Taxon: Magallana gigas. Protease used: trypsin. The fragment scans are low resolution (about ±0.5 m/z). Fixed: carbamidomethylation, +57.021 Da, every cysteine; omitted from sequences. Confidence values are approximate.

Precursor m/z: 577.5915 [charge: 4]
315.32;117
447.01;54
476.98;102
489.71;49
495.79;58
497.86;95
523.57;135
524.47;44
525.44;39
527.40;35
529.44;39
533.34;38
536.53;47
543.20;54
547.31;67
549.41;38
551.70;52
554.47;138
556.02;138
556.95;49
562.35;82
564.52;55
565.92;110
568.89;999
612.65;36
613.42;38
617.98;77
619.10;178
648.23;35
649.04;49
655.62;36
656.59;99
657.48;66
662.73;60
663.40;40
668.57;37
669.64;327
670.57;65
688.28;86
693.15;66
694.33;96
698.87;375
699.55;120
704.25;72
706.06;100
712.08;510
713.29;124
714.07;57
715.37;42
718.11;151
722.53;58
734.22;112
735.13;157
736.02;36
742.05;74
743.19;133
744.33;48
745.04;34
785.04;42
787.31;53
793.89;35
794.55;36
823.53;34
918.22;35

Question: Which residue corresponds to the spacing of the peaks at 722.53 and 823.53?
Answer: The interval measures 101.00 and matches threonine (T), residue mass 101.05.

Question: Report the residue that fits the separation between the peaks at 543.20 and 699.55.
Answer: The gap amounts to 156.35; the matching residue is arginine (R) at residue mass 156.10.

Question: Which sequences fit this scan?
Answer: GVGLKPVATFTELPVVRPLADK (confidence 99%)

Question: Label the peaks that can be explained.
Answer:
497.86 y9++
543.20 y5
554.47 y10++
619.10 y11++
669.64 y12++
698.87 y19+++
699.55 y6
706.06 b14++
718.11 y20+++
722.53 b8
743.19 y13++
823.53 b9

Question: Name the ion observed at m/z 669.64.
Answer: m/z 669.64 = y12++; the last 12 residues (TELPVVRPLADK), charge 2+.

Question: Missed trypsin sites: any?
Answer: There are none.

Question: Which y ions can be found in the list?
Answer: y5, y6, y9, y10, y11, y12, y13, y19 and y20.